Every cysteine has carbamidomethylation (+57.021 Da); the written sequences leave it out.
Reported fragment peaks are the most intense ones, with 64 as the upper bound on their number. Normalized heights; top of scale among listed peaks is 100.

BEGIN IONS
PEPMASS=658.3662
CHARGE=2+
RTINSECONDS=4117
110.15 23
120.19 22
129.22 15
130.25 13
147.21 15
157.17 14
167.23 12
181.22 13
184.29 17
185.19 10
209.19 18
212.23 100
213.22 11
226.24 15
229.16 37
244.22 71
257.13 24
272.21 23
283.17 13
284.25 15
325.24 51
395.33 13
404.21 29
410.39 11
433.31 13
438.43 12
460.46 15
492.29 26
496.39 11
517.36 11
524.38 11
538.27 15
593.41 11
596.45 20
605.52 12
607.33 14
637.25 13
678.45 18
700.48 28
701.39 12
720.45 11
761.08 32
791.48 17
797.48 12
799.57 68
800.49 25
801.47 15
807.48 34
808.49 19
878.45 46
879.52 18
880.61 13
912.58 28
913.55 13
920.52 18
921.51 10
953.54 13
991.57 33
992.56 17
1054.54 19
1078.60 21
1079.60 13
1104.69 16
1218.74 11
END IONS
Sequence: PNLLSLAFTDPK
Confidence: 99%
Alternatives: none
Modifications: none; Monoisotopic mass: 1314.7184 Da; Precursor error: -0.4 ppm; Matched intensity: 39%; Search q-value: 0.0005; Protein: Flavin-containing monooxygenase 5 (FMO5, P49326); Protein positions: 447-458; Residues the ladder does not order: F8-D10
Fragment ions:
120.19  imm F
129.22  y1-H2O+
147.21  y1+
212.23  b2+
226.24  y2-H2O+
244.22  y2+
325.24  b3+
410.39  a4+
438.43  b4+
496.39  y9++
607.33  y5+
678.45  y6+
791.48  y7+
878.45  y8+
879.52  y8+ isotope
991.57  y9+
992.56  y9+ isotope
1054.54  b10-H2O+
1104.69  y10+
1218.74  y11+

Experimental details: In terms of species, the sample is from Homo sapiens. The proteins were cleaved with trypsin. These are HCD spectra acquired on Orbitrap Fusion. The fragment scans are low resolution (about ±0.5 m/z).